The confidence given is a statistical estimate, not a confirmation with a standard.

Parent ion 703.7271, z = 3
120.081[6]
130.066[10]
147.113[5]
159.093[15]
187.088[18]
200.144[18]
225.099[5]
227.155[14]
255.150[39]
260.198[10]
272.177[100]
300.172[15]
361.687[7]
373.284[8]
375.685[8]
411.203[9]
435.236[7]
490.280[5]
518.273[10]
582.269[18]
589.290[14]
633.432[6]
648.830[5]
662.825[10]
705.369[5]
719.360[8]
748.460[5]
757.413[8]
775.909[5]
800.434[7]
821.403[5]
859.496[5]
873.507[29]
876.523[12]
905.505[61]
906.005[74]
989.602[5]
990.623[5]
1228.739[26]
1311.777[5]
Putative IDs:
1. WIPLSHM[Oxidation]PAALQDFLLLK (99%)
Elemental formula: C101H157N23O24S
Calculated mass: 2108.1493 Da
Error: +4.8 ppm
Intensity explained: 68%
Bond coverage: 10 of 17
Residues whose order the peaks leave open: W1-I2, P3-L4, S5-M7, P8-A10, F14-L15
Annotated peaks: 120.081 (imm. F) | 147.113 (y1) | 159.093 (imm. W) | 225.099 (internal SH) | 260.198 (y2) | 272.177 (a2) | 300.172 (b2) | 373.284 (y3) | 435.236 (internal PLSH) | 582.269 (internal PLSHM[Oxidation]) | 633.432 (y5) | 748.460 (y6) | 800.434 (y14²⁺) | 859.496 (y7-NH3) | 873.507 (y16-CH4SO²⁺) | 876.523 (y7) | 905.505 (y16²⁺) | 906.005 (y16²⁺ isotope) | 989.602 (y8) | 1228.739 (y11) | 1311.777 (y12-CH4SO)

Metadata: Organism: Homo sapiens. Fragmentation was done with HCD.